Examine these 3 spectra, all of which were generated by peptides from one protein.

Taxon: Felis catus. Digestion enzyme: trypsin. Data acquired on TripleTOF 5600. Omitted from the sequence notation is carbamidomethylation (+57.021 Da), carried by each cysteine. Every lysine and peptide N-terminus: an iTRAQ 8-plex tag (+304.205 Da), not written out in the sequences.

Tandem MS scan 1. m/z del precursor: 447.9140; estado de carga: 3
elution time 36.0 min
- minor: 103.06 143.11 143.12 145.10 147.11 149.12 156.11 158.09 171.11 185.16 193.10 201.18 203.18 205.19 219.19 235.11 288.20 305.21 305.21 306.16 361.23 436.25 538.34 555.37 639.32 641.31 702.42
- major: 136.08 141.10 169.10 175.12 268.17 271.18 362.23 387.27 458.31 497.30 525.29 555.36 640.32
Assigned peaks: imm(Y) (136.08) | internal-PA-CO (141.10) | y(1)-NH3 (158.09) | internal-PA (169.10) | internal-AV (171.11) | y(1) (175.12) | internal-PAV (268.17) | y(2)-NH3 (271.18) | y(2) (288.20) | whole tag (305.21) | b(1) (362.23) | y(3) (387.27) | y(4) (458.31) | a(2) (497.30) | b(2) (525.29) | y(5)-NH3 (538.34) | y(5) (555.36) | b(3) (640.32) | y(6) (702.42)
Top candidate: GYDFPAVLR - very high, 99%

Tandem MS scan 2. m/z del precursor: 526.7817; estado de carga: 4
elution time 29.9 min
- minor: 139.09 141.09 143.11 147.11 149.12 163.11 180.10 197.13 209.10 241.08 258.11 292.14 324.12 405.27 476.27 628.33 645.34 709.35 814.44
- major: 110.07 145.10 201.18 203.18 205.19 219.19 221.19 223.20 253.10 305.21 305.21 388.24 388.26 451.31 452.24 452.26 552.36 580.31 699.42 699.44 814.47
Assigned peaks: imm(H) (110.07) | whole tag (305.21) | y(1) (451.31) | b(1) (452.24) | y(5)(2+) (476.27) | y(2) (552.36) | b(2) (580.31) | y(3) (699.44) | b(3) (709.35) | y(4) (814.47)
Top candidate: M(ox)QELLM(ox)AHDFTK - very high, 99%

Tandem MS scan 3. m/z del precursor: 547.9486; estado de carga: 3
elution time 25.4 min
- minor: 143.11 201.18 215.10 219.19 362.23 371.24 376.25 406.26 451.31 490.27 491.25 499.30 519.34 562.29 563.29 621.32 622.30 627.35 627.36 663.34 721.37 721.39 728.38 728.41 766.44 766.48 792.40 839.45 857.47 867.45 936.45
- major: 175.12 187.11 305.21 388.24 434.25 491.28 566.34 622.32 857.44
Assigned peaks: y(1) (175.12) | whole tag (305.21) | y(3)-CH4SO (371.24) | b(1) (376.25) | b(2) (491.28) | y(4) (563.29) | b(3) (622.32) | b(4) (721.39) | y(6) (792.40)
Top candidate: ADMVETQQLM(ox)R - very high, 99%

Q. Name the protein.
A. EH domain containing 2 (EHD2, A0ABI8ACV1).

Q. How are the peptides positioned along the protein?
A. GYDFPAVLR (168-176), ADMVETQQLMR (221-231), MQELLMAHDFTK (359-370).

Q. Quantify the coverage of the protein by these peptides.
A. 32 of 543 amino acid residues (6%).